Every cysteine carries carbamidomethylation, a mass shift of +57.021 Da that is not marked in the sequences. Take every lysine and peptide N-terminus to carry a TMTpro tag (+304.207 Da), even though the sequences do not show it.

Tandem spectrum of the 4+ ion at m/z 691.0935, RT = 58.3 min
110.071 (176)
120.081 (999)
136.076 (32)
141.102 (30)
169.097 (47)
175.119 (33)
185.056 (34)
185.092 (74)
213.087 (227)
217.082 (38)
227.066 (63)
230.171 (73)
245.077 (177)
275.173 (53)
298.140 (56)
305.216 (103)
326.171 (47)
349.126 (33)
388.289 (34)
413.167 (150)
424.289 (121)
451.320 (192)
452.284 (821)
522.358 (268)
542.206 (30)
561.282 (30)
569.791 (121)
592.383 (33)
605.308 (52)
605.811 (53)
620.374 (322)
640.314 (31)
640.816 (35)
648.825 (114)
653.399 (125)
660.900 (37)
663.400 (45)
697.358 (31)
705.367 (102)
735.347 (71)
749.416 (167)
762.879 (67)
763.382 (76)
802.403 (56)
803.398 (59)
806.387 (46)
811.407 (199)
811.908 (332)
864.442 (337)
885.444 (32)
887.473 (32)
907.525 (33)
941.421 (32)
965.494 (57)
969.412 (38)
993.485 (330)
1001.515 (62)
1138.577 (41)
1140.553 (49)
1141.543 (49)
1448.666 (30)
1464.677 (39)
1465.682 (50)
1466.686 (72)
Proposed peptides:
- FPAEDEFPDLSAHNN[Ammonia-loss]HMAK (tentative, 55%)
- FPAEDEFPDLSAHN[Ammonia-loss]NHMAK (doubtful, 20%)
The fragments leave the site open.
Neutral mass: 2760.345 Da
Labelled peaks, assuming the first:
y1 +K	451.320
y2 +A	522.358
y3 +M	653.399
y5 +N[Ammonia-loss]H	887.473
y6 +N	1001.515
y7 +H	1138.577
y7²⁺	569.791
y8²⁺ +A	605.308
y9²⁺ +S	648.825
y10²⁺ +L	705.367
y11²⁺ +D	762.879
y12²⁺ +P	811.407
b1 +F	452.284
b3 +PA	620.374
b4 +E	749.416
b5 +D	864.442
b6 +E	993.485
b7 +F	1140.553
y7-NH3²⁺	561.282
y9-NH3²⁺	640.314
y12-H2O²⁺	802.403
a1	424.289
a3	592.383
a6	965.494
int. PA-CO	141.102
int. PA	169.097
int. PD-CO	185.092
int. PD	213.087
int. ED-CO	217.082
int. ED-H2O	227.066
int. ED	245.077
int. PAE	298.140
int. PDL	326.171
int. HNN[Ammonia-loss]	349.126
int. PAED	413.167
int. PAEDE	542.206
immonium H	110.071
immonium F	120.081
tag ion	305.216
y8²⁺ isotope	605.811
y9-NH3²⁺ isotope	640.816
y11²⁺ isotope	763.382
y12²⁺ isotope	811.908

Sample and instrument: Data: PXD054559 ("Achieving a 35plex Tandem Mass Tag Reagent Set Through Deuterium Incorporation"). The sample is from Homo sapiens. Conditions of this sample: material: cells. The digest was prepared with trypsin. Fragmentation | HCD.